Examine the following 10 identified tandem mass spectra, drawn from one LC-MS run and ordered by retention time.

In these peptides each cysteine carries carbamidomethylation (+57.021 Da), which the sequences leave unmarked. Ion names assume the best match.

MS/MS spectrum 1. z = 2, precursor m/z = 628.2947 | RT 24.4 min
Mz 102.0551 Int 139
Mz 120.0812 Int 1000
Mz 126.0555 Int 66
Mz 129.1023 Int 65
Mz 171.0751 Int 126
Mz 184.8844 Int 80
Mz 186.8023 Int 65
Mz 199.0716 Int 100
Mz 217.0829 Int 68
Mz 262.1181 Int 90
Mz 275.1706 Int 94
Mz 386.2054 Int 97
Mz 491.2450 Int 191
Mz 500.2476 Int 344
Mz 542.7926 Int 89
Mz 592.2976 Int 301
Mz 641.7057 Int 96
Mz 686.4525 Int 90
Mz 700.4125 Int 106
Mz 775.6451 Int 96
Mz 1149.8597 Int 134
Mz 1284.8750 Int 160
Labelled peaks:
102.0551	a_1
120.0812	Imm-F
129.1023	y_1-H2O
199.0716	b_2-H2O
217.0829	b_2
262.1181	FN internal
275.1706	y_2
386.2054	y_3-H2O
491.2450	y_4
592.2976	y_5
Call: ESFNSVTSEQK
Confidence: good
Elemental formula: C52H82N14O22 | Cleavages seen: 4 of 10 | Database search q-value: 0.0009 | Source protein: Modulator of DNA gyrase (TPE_2007, S6A4J1)

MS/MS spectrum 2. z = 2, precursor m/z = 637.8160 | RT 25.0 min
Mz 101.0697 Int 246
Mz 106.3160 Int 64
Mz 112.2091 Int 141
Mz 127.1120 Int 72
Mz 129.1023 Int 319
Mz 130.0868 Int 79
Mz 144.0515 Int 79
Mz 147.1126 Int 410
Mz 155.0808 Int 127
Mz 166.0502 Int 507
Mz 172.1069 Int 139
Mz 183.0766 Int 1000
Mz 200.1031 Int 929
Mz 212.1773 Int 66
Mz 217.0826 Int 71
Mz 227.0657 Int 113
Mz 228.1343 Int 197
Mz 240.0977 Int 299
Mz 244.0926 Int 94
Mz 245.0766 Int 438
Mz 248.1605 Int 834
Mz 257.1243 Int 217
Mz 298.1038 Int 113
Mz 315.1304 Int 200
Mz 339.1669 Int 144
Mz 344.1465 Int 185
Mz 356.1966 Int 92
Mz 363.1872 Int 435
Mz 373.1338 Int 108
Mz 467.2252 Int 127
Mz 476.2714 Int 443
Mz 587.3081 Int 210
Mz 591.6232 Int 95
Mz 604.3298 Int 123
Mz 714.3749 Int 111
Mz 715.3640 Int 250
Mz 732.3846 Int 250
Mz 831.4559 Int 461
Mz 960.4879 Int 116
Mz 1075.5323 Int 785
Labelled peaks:
101.0697	Imm-Q
129.1023	y_1-H2O
130.0868	y_1-NH3
147.1126	y_1
172.1069	a_2
183.0766	b_2-NH3
200.1031	b_2
217.0826	DT internal
227.0657	DE-H2O internal
228.1343	VQ internal
244.0926	QD internal
245.0766	DE internal
248.1605	y_2
257.1243	QQ internal
298.1038	b_3-NH3
315.1304	b_3
344.1465	DEV internal
363.1872	y_3
373.1338	QDE internal
476.2714	y_4
587.3081	y_5-NH3
604.3298	y_5
714.3749	y_6-H2O
715.3640	y_6-NH3
732.3846	y_6
831.4559	y_7
1075.5323	y_9
Call: AQDEVQQLDTK
Confidence: firm
Elemental formula: C52H87N15O22 | Cleavages seen: 9 of 10 | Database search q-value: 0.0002 | Source protein: YeeE/YedE family integral membrane protein (TPE_2674, S6A583)

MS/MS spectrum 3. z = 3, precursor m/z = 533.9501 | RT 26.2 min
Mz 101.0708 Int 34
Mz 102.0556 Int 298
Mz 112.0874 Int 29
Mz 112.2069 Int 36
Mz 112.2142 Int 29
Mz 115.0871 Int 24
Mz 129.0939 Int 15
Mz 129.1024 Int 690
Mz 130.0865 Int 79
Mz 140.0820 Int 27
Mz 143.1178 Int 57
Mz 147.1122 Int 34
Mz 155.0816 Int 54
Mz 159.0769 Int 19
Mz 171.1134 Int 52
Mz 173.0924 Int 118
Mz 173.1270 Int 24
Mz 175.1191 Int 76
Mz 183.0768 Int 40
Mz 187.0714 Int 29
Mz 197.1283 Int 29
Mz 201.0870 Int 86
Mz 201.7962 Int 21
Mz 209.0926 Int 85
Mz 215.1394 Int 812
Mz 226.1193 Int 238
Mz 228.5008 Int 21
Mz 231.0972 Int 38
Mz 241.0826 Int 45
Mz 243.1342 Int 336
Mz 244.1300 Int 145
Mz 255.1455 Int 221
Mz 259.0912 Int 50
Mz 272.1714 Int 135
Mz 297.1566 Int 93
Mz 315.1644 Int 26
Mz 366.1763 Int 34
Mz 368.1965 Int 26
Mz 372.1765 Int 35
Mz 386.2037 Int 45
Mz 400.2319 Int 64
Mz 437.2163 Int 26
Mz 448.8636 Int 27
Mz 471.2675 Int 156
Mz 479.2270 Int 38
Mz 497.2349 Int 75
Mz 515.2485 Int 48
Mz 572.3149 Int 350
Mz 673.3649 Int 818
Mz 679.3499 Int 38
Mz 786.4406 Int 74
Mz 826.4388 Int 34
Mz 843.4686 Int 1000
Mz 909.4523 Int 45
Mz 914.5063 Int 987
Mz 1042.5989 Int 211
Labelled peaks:
101.0708	Imm-Q
102.0556	Imm-E
112.0874	Imm-R-NH3
143.1178	GI-CO internal
155.0816	TA-H2O internal
159.0769	AD-CO internal
171.1134	GI internal
173.0924	TA internal
175.1191	y_1
183.0768	EA-H2O internal
187.0714	AD internal
201.0870	EA internal
215.1394	a_2
226.1193	QP internal
231.0972	EE-CO internal
241.0826	EE-H2O internal
243.1342	b_2
244.1300	DK internal
255.1455	y_2-NH3
259.0912	EE internal
272.1714	y_2
297.1566	AQP internal
315.1644	ADK internal
372.1765	b_3
386.2037	ADKA internal
400.2319	y_3
471.2675	y_4
572.3149	y_5
673.3649	y_6
786.4406	y_7
826.4388	y_8-NH3
843.4686	y_8
914.5063	y_9
1042.5989	y_10
Call: LEEADKAGITTAQPR
Confidence: firm
Elemental formula: C67H114N20O25 | Cleavages seen: 12 of 14 | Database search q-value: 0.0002 | Source protein: Glutamate mutase epsilon subunit (glmE, S6A3L8)

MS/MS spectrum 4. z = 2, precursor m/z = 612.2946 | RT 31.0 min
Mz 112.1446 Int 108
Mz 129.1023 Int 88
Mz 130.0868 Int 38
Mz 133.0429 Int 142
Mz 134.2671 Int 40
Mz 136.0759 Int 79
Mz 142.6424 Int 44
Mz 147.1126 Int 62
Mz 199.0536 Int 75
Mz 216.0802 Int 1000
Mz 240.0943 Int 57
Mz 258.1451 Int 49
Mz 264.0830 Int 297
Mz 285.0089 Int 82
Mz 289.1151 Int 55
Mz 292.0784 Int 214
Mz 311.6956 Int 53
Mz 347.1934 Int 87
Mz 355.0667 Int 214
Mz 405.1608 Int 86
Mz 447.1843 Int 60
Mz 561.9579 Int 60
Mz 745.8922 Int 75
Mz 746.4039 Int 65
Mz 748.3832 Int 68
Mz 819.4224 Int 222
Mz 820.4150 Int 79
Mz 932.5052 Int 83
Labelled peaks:
129.1023	y_1-H2O
130.0868	y_1-NH3
133.0429	a_1
147.1126	y_1
258.1451	y_2-H2O
264.0830	a_2
289.1151	SNS internal
292.0784	b_2
347.1934	y_3
405.1608	b_3
748.3832	y_7
819.4224	y_8
932.5052	y_9
Call: CMIASNSLAEK
Confidence: firm
Elemental formula: C49H86N14O18S2 | Cleavages seen: 5 of 10 | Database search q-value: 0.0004 | Source protein: CTP synthase (pyrG, S5ZJN6)

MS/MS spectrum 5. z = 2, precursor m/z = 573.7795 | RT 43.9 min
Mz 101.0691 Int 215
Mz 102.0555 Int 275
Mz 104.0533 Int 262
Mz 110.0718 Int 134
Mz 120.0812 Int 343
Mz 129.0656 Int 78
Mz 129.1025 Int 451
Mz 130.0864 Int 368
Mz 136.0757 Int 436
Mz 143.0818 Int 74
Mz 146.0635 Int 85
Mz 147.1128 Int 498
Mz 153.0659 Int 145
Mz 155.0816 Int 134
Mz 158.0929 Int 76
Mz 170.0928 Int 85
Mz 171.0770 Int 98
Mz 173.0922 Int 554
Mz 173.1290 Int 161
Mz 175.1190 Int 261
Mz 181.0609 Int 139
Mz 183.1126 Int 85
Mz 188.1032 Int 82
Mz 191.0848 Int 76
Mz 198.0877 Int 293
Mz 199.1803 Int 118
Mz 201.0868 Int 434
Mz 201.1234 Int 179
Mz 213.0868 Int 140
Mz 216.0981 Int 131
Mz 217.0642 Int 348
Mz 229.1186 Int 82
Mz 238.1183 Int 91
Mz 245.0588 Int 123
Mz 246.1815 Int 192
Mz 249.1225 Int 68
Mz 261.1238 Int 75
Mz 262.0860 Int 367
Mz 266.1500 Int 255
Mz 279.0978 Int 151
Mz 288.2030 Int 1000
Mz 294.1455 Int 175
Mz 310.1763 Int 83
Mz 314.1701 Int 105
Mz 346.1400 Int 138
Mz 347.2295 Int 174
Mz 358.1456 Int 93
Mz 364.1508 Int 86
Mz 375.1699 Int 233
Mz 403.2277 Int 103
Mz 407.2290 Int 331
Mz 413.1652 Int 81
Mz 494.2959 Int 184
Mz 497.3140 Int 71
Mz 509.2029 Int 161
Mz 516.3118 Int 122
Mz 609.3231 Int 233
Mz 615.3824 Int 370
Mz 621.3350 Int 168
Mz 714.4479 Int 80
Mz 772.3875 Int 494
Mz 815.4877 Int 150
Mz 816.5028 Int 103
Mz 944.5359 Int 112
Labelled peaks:
104.0533	Imm-M
120.0812	Imm-F
129.1025	y_1-H2O
130.0864	y_1-NH3
136.0757	Imm-Y
147.1128	y_1
198.0877	b_2-CH4SO
245.0588	b_2-NH3
246.1815	y_2
262.0860	b_2
346.1400	DFT-H2O internal
347.2295	y_3
358.1456	b_3-NH3
364.1508	DFT internal
375.1699	b_3
494.2959	y_4
609.3231	y_5
772.3875	y_6
Call: M(+15.99)NIYDFTVK
Confidence: firm
Elemental formula: C52H79N11O16S | Cleavages seen: 7 of 8 | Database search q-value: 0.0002 | Source protein: Glutathione peroxidase (TPE_0857, S5ZYX8)
Likely also present: AEETVVLDLR, 2+, precursor 572.82. Ions: y_1 175.1190, b_2 201.0868, y_2 288.2030, y_3 403.2277, y_4 516.3118, y_5 615.3824, y_6 714.4479, y_8 944.5359

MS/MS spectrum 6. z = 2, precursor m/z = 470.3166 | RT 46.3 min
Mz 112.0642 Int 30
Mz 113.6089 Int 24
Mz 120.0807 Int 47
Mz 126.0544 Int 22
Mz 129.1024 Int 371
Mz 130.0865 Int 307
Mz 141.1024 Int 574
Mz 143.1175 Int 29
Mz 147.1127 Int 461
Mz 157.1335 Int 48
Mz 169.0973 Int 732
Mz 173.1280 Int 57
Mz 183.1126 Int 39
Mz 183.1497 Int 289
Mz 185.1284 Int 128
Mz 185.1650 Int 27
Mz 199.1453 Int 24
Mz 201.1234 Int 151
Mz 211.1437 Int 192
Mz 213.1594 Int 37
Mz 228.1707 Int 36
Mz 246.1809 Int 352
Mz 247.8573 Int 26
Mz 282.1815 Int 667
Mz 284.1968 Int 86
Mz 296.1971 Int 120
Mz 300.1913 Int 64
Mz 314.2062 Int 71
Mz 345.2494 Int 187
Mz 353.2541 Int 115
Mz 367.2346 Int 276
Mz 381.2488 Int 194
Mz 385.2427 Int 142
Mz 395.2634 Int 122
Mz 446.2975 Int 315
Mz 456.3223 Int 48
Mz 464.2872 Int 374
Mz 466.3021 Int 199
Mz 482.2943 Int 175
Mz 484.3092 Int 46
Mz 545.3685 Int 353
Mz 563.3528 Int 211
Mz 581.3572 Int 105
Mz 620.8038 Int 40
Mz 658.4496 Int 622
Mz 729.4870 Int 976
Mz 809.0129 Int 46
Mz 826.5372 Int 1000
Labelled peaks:
129.1024	y_1-H2O
130.0865	y_1-NH3
141.1024	PA-CO internal
147.1127	y_1
157.1335	AL-CO internal
169.0973	PA internal
173.1280	VT-CO internal
183.1126	VT-H2O internal
183.1497	a_2
185.1284	AL internal
185.1650	LV-CO internal
199.1453	VV internal
201.1234	VT internal
211.1437	b_2
213.1594	LV internal
228.1707	y_2-H2O
246.1809	y_2
282.1815	b_3
284.1968	ALV internal
296.1971	LVT-H2O internal
300.1913	VTV internal
314.2062	LVT internal
345.2494	y_3
381.2488	PALV internal
385.2427	ALVT internal
395.2634	b_4
446.2975	y_4
482.2943	PALVT internal
545.3685	y_5
658.4496	y_6
729.4870	y_7
826.5372	y_8
Call: LPALVTVVK
Confidence: firm
Elemental formula: C45H82N10O11 | Cleavages seen: 8 of 8 | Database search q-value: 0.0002 | Source protein: Electron transfer flavoproteinalpha/beta-subunit (TPE_1252, S5ZMC3)

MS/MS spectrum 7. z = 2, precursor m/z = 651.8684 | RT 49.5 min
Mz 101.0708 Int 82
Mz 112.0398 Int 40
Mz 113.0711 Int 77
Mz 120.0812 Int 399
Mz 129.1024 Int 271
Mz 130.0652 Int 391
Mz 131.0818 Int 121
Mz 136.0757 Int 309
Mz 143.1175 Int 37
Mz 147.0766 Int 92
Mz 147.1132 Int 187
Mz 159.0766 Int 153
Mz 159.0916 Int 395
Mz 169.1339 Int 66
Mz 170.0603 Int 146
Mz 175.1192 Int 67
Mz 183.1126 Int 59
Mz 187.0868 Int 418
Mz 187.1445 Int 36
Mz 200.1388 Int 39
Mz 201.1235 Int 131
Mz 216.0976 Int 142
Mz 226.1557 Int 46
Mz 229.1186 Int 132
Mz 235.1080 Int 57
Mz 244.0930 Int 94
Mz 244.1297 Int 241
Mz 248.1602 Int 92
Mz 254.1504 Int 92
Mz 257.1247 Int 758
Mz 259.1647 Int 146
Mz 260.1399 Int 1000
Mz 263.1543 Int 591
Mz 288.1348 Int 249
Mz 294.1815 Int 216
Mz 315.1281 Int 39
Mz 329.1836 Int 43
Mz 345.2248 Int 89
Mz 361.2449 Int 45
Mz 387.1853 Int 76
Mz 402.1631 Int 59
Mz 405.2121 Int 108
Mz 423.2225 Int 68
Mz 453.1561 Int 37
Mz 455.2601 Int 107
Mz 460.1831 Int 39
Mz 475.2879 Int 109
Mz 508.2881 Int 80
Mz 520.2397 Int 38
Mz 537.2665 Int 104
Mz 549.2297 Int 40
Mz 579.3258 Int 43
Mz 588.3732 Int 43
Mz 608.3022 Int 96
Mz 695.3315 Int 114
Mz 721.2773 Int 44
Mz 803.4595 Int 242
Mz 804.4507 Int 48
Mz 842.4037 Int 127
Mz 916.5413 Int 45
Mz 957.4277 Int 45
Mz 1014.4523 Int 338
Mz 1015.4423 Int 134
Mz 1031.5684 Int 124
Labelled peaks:
101.0708	Imm-Q
129.1024	y_1-H2O
131.0818	a_2
147.1132	y_1
159.0766	b_2
248.1602	y_2
254.1504	b_3-H2O
361.2449	y_3
387.1853	b_4
475.2879	y_4
588.3732	y_5
803.4595	y_7
916.5413	y_8
1031.5684	y_9
Call: GTIDISQLNLTK
Confidence: good
Elemental formula: C56H99N15O20 | Cleavages seen: 9 of 11 | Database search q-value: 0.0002 | Source protein: Permease (TPE_0579, S5ZSL6)
Likely also present: TWGDFSANEFK, 2+, precursor 651.30. Ions: b_2 288.1348, y_2 294.1815, y_3 423.2225, b_4 460.1831, y_4 537.2665, y_5 608.3022, y_6 695.3315, y_7 842.4037, y_8 957.4277, y_9 1014.4523

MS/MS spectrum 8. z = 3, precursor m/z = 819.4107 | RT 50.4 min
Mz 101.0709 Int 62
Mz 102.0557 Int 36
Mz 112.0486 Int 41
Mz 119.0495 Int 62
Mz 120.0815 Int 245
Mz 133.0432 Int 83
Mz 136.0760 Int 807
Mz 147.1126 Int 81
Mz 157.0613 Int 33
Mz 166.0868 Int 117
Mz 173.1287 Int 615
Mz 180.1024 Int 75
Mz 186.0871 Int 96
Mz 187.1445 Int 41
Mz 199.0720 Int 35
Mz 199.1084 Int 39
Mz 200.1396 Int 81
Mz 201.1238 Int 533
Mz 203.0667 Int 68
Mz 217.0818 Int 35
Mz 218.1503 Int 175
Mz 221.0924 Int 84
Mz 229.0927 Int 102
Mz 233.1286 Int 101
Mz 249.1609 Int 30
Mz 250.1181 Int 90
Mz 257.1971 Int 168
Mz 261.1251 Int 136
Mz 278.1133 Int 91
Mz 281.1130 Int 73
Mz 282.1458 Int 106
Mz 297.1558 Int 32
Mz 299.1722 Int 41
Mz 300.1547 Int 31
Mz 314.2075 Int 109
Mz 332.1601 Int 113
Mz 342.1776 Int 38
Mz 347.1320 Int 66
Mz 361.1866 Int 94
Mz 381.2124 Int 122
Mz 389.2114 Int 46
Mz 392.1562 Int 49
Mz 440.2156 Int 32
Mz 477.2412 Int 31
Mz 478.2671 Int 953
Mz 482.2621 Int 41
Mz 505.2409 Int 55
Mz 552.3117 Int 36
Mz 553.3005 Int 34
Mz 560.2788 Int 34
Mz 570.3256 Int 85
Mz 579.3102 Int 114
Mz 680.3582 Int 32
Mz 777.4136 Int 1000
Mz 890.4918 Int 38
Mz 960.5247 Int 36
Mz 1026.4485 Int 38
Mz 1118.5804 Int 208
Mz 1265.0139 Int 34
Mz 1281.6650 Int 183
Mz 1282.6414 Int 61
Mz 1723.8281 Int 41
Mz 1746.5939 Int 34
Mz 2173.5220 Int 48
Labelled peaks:
133.0432	Imm-C(cam)
136.0760	Imm-Y
147.1126	y_1
173.1287	a_2
186.0871	AN internal
199.1084	PT internal
200.1396	y_2-H2O
201.1238	b_2
218.1503	y_2
221.0924	YG internal
229.0927	GGN internal
233.1286	PY-CO internal
261.1251	PY internal
278.1133	YGG internal
282.1458	PTT-H2O internal
299.1722	IAN internal
300.1547	PTT internal
314.2075	b_3
332.1601	PYA internal
342.1776	GGNL internal
381.2124	y_3
389.2114	y_7^2+
392.1562	YGGN internal
478.2671	y_4
482.2621	b_5-NH3
552.3117	b_6-H2O
553.3005	b_6-NH3
570.3256	b_6
579.3102	y_5
680.3582	y_6
777.4136	y_7
890.4918	y_8
1118.5804	y_11
1281.6650	y_12
Call: TVIANATGCSSIYGGNLPTTPYAK
Confidence: firm
Elemental formula: C107H170N28O36S | Cleavages seen: 13 of 23 | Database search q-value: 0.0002 | Source protein: Pyruvate ferredoxin/flavodoxin oxidoreductase (TPE_0803, S6A867)

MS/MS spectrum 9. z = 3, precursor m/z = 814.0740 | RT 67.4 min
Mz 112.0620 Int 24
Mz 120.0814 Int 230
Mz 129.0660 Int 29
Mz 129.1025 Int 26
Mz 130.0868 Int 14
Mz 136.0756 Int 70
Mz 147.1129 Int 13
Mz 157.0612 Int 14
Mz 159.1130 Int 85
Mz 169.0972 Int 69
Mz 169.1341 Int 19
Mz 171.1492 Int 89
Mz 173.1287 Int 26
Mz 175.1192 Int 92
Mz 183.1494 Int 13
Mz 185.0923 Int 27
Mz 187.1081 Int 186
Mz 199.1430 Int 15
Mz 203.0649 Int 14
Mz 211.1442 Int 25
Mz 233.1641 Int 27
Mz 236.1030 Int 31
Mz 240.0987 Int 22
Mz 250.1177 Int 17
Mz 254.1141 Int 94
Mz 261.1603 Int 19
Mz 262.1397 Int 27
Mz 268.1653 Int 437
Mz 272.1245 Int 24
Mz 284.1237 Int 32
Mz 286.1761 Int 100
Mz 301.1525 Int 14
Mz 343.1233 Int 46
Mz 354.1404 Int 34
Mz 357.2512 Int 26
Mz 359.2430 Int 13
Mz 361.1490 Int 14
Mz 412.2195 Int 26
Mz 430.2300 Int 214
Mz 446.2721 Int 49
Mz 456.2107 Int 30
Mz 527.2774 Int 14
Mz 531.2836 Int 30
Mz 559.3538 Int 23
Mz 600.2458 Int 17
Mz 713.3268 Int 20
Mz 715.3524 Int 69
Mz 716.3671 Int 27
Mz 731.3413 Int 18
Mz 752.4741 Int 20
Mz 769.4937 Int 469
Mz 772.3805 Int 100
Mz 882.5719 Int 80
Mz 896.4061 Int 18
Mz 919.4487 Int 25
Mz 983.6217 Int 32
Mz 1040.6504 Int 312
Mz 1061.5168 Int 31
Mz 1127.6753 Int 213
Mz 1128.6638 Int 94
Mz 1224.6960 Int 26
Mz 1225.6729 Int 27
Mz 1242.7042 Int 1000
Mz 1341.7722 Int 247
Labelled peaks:
120.0814	Imm-F
129.1025	y_1-H2O
130.0868	y_1-NH3
136.0756	Imm-Y
147.1129	y_1
240.0987	b_2-H2O
262.1397	y_2
354.1404	b_3-H2O
412.2195	y_4-H2O
430.2300	y_4
531.2836	y_5
715.3524	y_7
731.3413	b_6-H2O
772.3805	y_8
896.4061	b_7
919.4487	y_9
1061.5168	y_11
Call: EQNYTLFVPSSIAAFGPSTPADK
Confidence: good
Elemental formula: C111H166N26O36 | Cleavages seen: 9 of 22 | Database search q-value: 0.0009 | Source protein: Threonine dehydrogenase (kbl, S6A928)

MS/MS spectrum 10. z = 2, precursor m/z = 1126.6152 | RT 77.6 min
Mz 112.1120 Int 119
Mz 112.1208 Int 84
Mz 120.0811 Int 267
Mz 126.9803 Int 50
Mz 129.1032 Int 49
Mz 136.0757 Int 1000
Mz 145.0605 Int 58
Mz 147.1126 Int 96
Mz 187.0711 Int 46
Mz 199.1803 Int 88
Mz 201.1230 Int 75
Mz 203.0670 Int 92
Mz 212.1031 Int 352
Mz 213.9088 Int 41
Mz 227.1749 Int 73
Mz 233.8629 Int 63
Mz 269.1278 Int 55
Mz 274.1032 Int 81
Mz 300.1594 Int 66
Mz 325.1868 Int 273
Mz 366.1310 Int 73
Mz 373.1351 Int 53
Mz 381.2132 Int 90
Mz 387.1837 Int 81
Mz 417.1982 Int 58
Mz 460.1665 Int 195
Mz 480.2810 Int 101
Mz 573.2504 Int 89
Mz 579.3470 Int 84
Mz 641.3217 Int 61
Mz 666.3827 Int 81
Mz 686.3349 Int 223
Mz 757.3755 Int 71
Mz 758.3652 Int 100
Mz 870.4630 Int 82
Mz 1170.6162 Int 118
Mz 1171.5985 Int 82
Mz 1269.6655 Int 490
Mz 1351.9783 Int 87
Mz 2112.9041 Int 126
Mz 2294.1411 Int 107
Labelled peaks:
120.0811	Imm-F
129.1032	y_1-H2O
136.0757	Imm-Y
145.0605	SG internal
147.1126	y_1
187.0711	GE internal
199.1803	a_2
201.1230	y_2-NH3
227.1749	b_2
274.1032	SGE internal
373.1351	GEAD internal
381.2132	y_3
387.1837	LSGE internal
480.2810	y_4
579.3470	y_5
666.3827	y_6
686.3349	b_7
870.4630	b_9
1170.6162	y_11
Call: ILSGEADIAIVATNFASVVYAK
Confidence: good
Elemental formula: C103H166N24O32 | Cleavages seen: 9 of 21 | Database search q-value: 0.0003 | Source protein: Putative sulfonate/nitrate transport systemsubstrate-binding protein (TPE_0913, S6A889)

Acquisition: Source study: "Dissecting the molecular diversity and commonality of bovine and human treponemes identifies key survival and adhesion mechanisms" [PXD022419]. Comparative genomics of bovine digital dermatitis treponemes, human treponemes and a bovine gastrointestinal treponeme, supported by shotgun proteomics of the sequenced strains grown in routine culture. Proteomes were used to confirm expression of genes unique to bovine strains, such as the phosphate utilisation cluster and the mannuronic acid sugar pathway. Conditions of this sample: organism: Treponema pedis; material: cell pellet. Peptides were produced with trypsin as the protease. Data were collected on Q Exactive.